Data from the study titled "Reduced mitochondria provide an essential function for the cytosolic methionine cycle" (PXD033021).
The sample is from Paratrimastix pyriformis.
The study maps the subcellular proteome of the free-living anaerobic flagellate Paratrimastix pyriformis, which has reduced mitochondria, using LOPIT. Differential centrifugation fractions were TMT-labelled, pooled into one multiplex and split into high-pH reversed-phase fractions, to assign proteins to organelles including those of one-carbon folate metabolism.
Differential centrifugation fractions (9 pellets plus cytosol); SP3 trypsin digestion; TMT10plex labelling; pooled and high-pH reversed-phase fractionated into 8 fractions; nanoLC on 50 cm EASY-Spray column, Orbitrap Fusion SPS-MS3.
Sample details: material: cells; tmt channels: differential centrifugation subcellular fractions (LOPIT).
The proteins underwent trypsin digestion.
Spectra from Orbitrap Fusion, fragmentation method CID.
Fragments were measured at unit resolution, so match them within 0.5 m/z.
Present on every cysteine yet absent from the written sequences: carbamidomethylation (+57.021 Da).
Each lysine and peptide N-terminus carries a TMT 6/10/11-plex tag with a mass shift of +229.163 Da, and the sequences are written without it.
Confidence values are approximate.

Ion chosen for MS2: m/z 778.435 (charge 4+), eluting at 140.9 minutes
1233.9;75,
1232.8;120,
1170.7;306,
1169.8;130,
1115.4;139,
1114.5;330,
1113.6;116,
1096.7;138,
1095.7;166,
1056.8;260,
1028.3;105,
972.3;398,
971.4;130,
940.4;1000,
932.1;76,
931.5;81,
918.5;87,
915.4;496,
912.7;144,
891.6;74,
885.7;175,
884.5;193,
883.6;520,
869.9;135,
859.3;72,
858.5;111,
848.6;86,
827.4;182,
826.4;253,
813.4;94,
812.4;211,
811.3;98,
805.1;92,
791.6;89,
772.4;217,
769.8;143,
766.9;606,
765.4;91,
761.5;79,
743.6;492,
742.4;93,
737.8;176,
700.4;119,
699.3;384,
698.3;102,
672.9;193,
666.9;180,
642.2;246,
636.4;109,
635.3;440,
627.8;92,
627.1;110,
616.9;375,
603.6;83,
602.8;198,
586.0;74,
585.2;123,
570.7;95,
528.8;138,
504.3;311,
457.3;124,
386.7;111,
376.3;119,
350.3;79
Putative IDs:
- QVLEIAPDHPEAWLLLGNLHMQK (confident, 99%)
Modifications: only the fixed ones
Molecular formula: C137[13C]8H230N34[15N]2O37S
Share of listed intensity explained: 63%
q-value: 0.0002
Protein: MFS-type transporter (PAPYR_2293, A0ABQ8UQ13)
Position in protein: 1435-1457
Observed mass: 3109.711 Da
Peak identities: y14^2 940.4; b6 883.6; b14^2 915.4; y17^3 743.6; y3 635.3; b4 699.3; b9^2 616.9; y17^2 1114.5; y2 504.3; b17^2 or y7 1056.8; y9^2 642.2; y4 772.4; b5 812.4; b6 iso1 884.5; y15^3 672.9; b8 1095.7; b22^3 or y22-H2O^3 912.7; b8 iso1 1096.7; y8 1169.8; b2 457.3; b9 1232.8; b4 iso1 700.4; y1 376.3; b18^2 1113.6; y4^2 386.7; b13^2 858.5; y3 iso1 636.4; b16^2 1028.3; b5 iso1 813.4; b12^2 765.4; y11^2 791.6; b4^2 350.3; b9 iso1 1233.9; y13^2 891.6